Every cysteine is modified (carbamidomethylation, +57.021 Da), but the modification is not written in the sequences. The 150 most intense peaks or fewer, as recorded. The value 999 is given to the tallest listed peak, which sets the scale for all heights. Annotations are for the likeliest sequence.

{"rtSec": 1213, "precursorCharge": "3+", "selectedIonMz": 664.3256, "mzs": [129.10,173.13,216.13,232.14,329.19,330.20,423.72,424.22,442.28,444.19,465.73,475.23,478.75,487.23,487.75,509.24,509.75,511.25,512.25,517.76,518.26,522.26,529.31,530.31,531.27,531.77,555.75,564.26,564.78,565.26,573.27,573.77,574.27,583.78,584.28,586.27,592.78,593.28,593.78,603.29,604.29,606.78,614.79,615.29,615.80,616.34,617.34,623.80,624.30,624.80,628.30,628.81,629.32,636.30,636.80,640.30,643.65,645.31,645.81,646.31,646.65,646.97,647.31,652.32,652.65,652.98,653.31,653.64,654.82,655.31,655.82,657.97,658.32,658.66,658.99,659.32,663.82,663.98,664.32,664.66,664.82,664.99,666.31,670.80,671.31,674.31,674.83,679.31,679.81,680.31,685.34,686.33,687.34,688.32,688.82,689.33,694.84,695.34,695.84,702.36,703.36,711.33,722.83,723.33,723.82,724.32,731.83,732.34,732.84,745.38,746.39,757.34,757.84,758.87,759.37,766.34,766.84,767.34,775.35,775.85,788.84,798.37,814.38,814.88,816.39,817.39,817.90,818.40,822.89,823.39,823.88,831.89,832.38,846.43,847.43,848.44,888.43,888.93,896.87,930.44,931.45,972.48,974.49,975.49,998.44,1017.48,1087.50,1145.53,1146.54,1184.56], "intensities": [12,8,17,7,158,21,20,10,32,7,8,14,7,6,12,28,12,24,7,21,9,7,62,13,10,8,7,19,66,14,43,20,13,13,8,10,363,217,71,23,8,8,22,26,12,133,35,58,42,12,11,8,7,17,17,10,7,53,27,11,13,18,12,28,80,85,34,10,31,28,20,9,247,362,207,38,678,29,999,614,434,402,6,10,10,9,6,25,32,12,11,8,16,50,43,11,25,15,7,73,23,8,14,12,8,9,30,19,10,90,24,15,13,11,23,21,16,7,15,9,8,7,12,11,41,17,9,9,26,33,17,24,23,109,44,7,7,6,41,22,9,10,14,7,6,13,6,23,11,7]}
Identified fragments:
- 216.13: b2
- 232.14: y2
- 329.19: y3
- 330.20: y3 isotope
- 423.72: y8(2+)
- 424.22: y8(2+) isotope
- 442.28: y4
- 465.73: b9(2+)
- 475.23: b4
- 478.75: y9-18(2+)
- 487.75: y9(2+)
- 509.24: b10(2+)
- 509.75: b10(2+) isotope
- 522.26: y10-18(2+)
- 529.31: y5
- 530.31: y5 isotope
- 531.27: y10(2+)
- 531.77: y10(2+) isotope
- 564.26: b11-18(2+)
- 573.27: b11(2+)
- 573.77: b11(2+) isotope
- 574.27: b11(2+) 2nd isotope
- 586.27: b5-17
- 603.29: b5
- 604.29: b5 isotope
- 614.79: b12-18(2+)
- 615.29: b12-17(2+)
- 615.80: b12-17(2+) isotope
- 616.34: y6
- 617.34: y6 isotope
- 623.80: b12(2+)
- 624.30: b12(2+) isotope
- 624.80: b12(2+) 2nd isotope
- 636.30: y13-18(2+)
- 636.80: y13-18(2+) isotope
- 645.31: y13(2+)
- 645.81: y13(2+) isotope
- 646.31: y13(2+) 2nd isotope
- 658.32: p-18(3+)
- 658.66: p-17(3+)
- 658.99: p-17(3+) isotope
- 659.32: p-17(3+) 2nd isotope
- 664.32: p(3+)
- 664.66: p(3+) isotope
- 664.99: p(3+) 2nd isotope
- 679.31: b13-18(2+)
- 679.81: b13-17(2+)
- 680.31: b13-17(2+) isotope
- 685.34: b6-17
- 688.32: b13(2+)
- 688.82: b13(2+) isotope
- 694.84: y14(2+)
- 695.34: y14(2+) isotope
- 695.84: y14(2+) 2nd isotope
- 702.36: b6
- 703.36: b6 isotope
- 722.83: b14-18(2+)
- 723.33: b14-18(2+) isotope
- 723.82: b14-18(2+) 2nd isotope
- 731.83: b14(2+)
- 745.38: y7
- 746.39: y7 isotope
- 758.87: y15(2+)
- 759.37: b7
- 766.34: b15-18(2+)
- 766.84: b15-18(2+) isotope
- 767.34: b15-18(2+) 2nd isotope
- 775.35: b15(2+)
- 775.85: b15(2+) isotope
- 814.38: y16-17(2+)
- 814.88: y16-17(2+) isotope
- 822.89: y16(2+)
- 823.39: b16-17(2+)
- 823.88: b16-17(2+) isotope
- 831.89: b16(2+)
- 832.38: b16(2+) isotope
- 846.43: y8
- 847.43: y8 isotope
- 848.44: y8 2nd isotope
- 888.43: y17(2+)
- 888.93: y17(2+) isotope
- 930.44: b9
- 931.45: b9 isotope
- 974.49: y9
- 975.49: y9 isotope
- 1017.48: b10
- 1145.53: b11
Top hit: SKMQQVGGNSQTESSLPGR
P(correct): 0.99
Modifications: none
Molecular formula: C79H135N27O31S
Theoretical neutral mass: 1989.9538 Da
Matched intensity: 64%
Bond coverage: 15 of 18
Order not fixed by the main ion series: S1-K2, G8-N9, G18-R19

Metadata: Note that fragmentation was by HCD. Origin: chemical peptide synthesis.